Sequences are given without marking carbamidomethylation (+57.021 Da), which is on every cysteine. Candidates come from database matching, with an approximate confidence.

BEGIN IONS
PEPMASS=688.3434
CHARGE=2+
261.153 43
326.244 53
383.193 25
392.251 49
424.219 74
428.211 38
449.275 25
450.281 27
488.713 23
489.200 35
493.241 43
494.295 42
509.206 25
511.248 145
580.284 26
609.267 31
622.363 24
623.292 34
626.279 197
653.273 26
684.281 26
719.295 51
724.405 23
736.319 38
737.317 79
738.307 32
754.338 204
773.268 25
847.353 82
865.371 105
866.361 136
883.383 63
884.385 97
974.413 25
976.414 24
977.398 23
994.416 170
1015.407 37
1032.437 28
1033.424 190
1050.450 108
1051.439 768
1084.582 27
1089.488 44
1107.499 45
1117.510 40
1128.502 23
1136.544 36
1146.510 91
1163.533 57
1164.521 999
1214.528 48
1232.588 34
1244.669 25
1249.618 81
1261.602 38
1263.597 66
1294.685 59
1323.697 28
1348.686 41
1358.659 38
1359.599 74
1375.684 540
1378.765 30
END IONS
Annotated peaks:
ion	m/z
y3	261.153
y4	424.219
y5	511.248
y6	626.279
y7	754.338
y8	865.371
y10	1050.450
y11	1163.533
b3	326.244
y5-H2O	493.241
y7-H2O	736.319
y7-NH3	737.317
y8-H2O	847.353
y10-H2O	1032.437
y10-NH3	1033.424
y11-NH3	1146.510
y12-NH3^2+	623.292
b5-NH3	494.295
parent	1375.684
Candidate: IVLGQE(-h2o)QDSYGGK, probability 85%
Mods: dehydration on E6
Precursor mass error: -4.1 ppm
Explained intensity: 37%
Bonds covered: 8 of 12
Protein: Serum amyloid P-component (APCS, P02743)
Position in protein: 150-162
Taxon: Homo sapiens
Observed mass: 1374.672 Da

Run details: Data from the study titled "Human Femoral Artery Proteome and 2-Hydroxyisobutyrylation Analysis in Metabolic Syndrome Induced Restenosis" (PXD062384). The sample derives from Homo sapiens. Peptides were produced with trypsin as the protease. Analysis was carried out on timsTOF Pro. The peak lists were processed by MaxQuant, which moves fragments of known charge to their 1+ m/z.